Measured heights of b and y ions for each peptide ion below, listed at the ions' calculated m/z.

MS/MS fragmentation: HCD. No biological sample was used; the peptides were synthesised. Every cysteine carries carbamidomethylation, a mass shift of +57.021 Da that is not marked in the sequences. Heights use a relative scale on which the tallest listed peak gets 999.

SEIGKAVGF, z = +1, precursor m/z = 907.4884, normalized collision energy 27
[217.082, 136] (b(2))
[223.108, 10] (y(2))
[322.176, 8] (y(3))
[330.166, 114] (b(3))
[387.187, 155] (b(4))
[393.213, 9] (y(4))
[515.282, 249] (b(5))
[521.308, 114] (y(5))
[578.330, 220] (y(6))
[586.320, 918] (b(6))
[685.388, 999] (b(7))
[691.414, 169] (y(7))
[742.409, 185] (b(8))
[820.456, 5] (y(8))

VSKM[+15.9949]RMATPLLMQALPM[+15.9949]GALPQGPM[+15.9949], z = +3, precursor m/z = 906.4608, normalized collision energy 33
[166.053, 253] (y(1))
[263.106, 976] (y(2))
[320.127, 741] (y(3))
[448.186, 35] (y(4))
[545.239, 999] (y(5))
[566.304, 94] (b(10)²⁺)
[622.846, 147] (b(11)²⁺)
[658.323, 83] (y(6))
[688.367, 94] (b(12)²⁺)
[752.396, 135] (b(13)²⁺)
[787.914, 214] (b(14)²⁺)
[820.417, 31] (b(7))
[844.456, 123] (b(15)²⁺)
[921.464, 101] (b(8))
[995.011, 27] (b(18)²⁺)
[1030.470, 202] (y(10))
[1087.072, 68] (b(20)²⁺)
[1131.601, 33] (b(10))
[1244.685, 69] (b(11))
[1375.726, 42] (b(12))
[1687.906, 166] (b(15))

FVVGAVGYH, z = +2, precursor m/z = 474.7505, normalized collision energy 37
[156.077, 999] (y(1))
[238.119, 7] (y(4)²⁺)
[247.144, 322] (b(2))
[319.140, 216] (y(2))
[376.162, 368] (y(3))
[474.271, 8] (b(5))
[475.230, 177] (y(4))
[546.267, 80] (y(5))
[603.289, 265] (y(6))
[702.357, 179] (y(7))
[801.425, 13] (y(8))

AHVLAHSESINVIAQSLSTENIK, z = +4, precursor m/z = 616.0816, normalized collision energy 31
[147.113, 35] (y(1))
[209.103, 125] (b(2))
[260.197, 18] (y(2))
[308.172, 60] (b(3))
[374.240, 55] (y(3))
[387.200, 14] (b(11)³⁺)
[420.223, 20] (b(12)³⁺)
[421.256, 22] (b(4))
[423.217, 15] (b(8)²⁺)
[457.917, 21] (b(13)³⁺)
[466.733, 73] (b(9)²⁺)
[481.597, 10] (b(14)³⁺)
[492.293, 26] (b(5))
[503.282, 36] (y(4))
[523.275, 91] (b(10)²⁺)
[553.293, 19] (b(16)³⁺)
[580.296, 999] (b(11)²⁺)
[604.330, 92] (y(5))
[629.352, 15] (b(6))
[629.831, 719] (b(12)²⁺)
[686.373, 78] (b(13)²⁺)
[691.362, 315] (y(6))
[721.891, 60] (b(14)²⁺)
[785.920, 10] (b(15)²⁺)
[804.446, 121] (y(7))
[829.436, 11] (b(16)²⁺)
[845.426, 28] (b(8))
[873.468, 19] (y(16)²⁺)
[891.478, 206] (y(8))
[932.458, 28] (b(9))
[1019.537, 70] (y(9))
[1045.542, 35] (b(10))
[1090.574, 85] (y(10))
[1159.585, 57] (b(11))
[1258.654, 38] (b(12))

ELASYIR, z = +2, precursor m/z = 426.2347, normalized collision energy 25
[175.119, 122] (y(1))
[243.134, 104] (b(2))
[269.653, 36] (y(4)²⁺)
[288.203, 227] (y(2))
[305.171, 99] (y(5)²⁺)
[314.171, 8] (b(3))
[361.713, 16] (y(6)²⁺)
[451.266, 468] (y(3))
[538.298, 768] (y(4))
[609.336, 999] (y(5))
[722.420, 26] (y(6))

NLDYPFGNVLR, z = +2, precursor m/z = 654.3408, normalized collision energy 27
[175.119, 29] (y(1))
[228.134, 645] (b(2))
[288.203, 22] (y(2))
[343.161, 468] (b(3))
[353.206, 2] (y(6)²⁺)
[387.271, 13] (y(3))
[401.732, 133] (y(7)²⁺)
[483.264, 90] (y(8)²⁺)
[501.314, 14] (y(4))
[506.225, 72] (b(4))
[558.336, 64] (y(5))
[597.319, 4] (y(10)²⁺)
[603.277, 8] (b(5))
[705.404, 78] (y(6))
[750.346, 2] (b(6))
[802.457, 999] (y(7))
[965.520, 220] (y(8))
[1020.479, 2] (b(9))
[1080.547, 334] (y(9))
[1133.563, 2] (b(10))
[1193.631, 2] (y(10))

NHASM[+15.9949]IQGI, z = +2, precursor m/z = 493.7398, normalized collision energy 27
[132.102, 238] (y(1))
[189.123, 577] (y(2))
[252.109, 119] (b(2))
[279.110, 154] (b(5)²⁺)
[317.182, 108] (y(3))
[323.146, 117] (b(3))
[335.652, 125] (b(6)²⁺)
[399.682, 66] (b(7)²⁺)
[410.178, 97] (b(4))
[428.193, 178] (b(8)²⁺)
[430.266, 14] (y(4))
[557.214, 999] (b(5))
[670.298, 718] (b(6))
[735.371, 28] (y(7))
[798.356, 528] (b(7))
[855.378, 198] (b(8))

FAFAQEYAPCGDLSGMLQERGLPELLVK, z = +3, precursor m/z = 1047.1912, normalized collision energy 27
[147.113, 39] (y(1))
[219.113, 245] (b(2))
[246.181, 55] (y(2))
[359.265, 47] (y(3))
[366.181, 265] (b(3))
[437.218, 149] (b(4))
[472.349, 59] (y(4))
[565.277, 105] (b(5))
[641.380, 10] (y(11)²⁺)
[694.320, 161] (b(6))
[697.922, 18] (y(12)²⁺)
[698.445, 103] (y(6))
[791.953, 16] (y(14)²⁺)
[835.469, 38] (y(15)²⁺)
[857.383, 103] (b(7))
[868.550, 11] (y(8))
[892.011, 79] (y(16)²⁺)
[928.420, 171] (b(8))
[949.524, 12] (y(17)²⁺)
[978.035, 45] (y(18)²⁺)
[1024.651, 16] (y(9))
[1058.050, 28] (y(19)²⁺)
[1106.577, 999] (y(20)²⁺)
[1142.095, 334] (y(21)²⁺)
[1223.627, 222] (y(22)²⁺)
[1281.753, 13] (y(11))
[1288.148, 119] (y(23)²⁺)
[1352.178, 52] (y(24)²⁺)
[1387.696, 25] (y(25)²⁺)
[1582.899, 11] (y(14))